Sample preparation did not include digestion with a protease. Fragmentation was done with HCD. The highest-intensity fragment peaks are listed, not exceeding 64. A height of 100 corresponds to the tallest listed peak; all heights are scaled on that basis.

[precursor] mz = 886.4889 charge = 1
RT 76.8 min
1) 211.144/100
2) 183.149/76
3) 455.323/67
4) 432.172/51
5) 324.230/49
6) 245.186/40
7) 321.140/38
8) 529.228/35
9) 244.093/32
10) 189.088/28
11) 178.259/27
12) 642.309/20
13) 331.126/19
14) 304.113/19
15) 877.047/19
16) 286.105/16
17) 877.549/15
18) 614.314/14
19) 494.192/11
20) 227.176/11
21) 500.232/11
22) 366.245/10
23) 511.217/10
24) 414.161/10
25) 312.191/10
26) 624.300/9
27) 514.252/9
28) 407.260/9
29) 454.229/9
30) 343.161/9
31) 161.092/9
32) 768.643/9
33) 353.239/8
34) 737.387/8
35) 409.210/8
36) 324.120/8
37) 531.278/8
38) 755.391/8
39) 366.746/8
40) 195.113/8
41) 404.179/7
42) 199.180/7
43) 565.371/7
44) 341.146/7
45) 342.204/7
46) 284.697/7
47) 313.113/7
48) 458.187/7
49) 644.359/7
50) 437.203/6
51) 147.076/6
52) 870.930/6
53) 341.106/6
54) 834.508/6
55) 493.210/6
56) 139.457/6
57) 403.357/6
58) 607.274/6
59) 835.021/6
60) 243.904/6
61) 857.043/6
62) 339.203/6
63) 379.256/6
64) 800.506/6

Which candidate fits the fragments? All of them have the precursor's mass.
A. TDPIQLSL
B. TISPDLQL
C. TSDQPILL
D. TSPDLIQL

The answer is C. b and y ions matched: 1 for A, 2 for B, 8 for C and 3 for D.

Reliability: 0.98
Fragment ions: a2 = 161.092 | b2 = 189.088 | y2-H2O = 227.176 | y2 = 245.186 | b3 = 304.113 | SDQ-H2O internal = 313.113 | PIL internal = 324.230 | SDQ internal = 331.126 | QPI internal = 339.203 | DQP internal = 341.146 | a4 = 404.179 | b4-H2O = 414.161 | b4 = 432.172 | DQPI internal = 454.229 | y4 = 455.323 | b5-H2O = 511.217 | b5 = 529.228 | a6 = 614.314 | b6-H2O = 624.300 | b6 = 642.309 | b7-H2O = 737.387 | b7 = 755.391